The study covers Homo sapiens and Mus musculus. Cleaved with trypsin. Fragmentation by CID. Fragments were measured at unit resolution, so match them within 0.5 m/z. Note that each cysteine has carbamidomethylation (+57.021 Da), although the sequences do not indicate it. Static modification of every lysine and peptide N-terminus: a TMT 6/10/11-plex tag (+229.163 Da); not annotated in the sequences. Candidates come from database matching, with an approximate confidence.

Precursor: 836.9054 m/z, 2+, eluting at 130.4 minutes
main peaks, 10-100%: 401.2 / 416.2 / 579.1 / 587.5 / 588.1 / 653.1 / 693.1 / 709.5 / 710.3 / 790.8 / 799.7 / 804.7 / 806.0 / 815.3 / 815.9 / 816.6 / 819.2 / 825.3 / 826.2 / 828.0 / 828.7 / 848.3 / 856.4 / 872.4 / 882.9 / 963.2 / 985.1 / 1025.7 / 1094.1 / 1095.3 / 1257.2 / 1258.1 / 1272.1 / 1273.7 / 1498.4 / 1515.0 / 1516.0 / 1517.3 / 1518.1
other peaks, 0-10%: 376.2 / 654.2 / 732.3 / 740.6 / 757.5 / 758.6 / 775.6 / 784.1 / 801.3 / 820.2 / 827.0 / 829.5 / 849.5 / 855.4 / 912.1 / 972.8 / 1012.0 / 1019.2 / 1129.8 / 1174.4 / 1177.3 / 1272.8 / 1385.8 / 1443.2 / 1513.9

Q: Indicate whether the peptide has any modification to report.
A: No modifications to list.

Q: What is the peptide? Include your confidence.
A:
1. WYMDCSAELIR | secure, 99%

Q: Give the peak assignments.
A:
mz,ion
825.3,b4
848.3,y7
828.0,parent-H2O^2
1257.2,y10
1258.1,y10+i
579.1,b2
826.2,b4+i
416.2,b1
963.2,y8
1498.4,b10
985.1,b5
710.3,b3
401.2,y3
1094.1,y9
849.5,y7+i

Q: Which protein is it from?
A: Dedicator of cytokinesis protein 3 (DOCK3, Q8IZD9, Homo sapiens), residues 709 to 719; the same sequence is also encoded elsewhere (other genes: 1).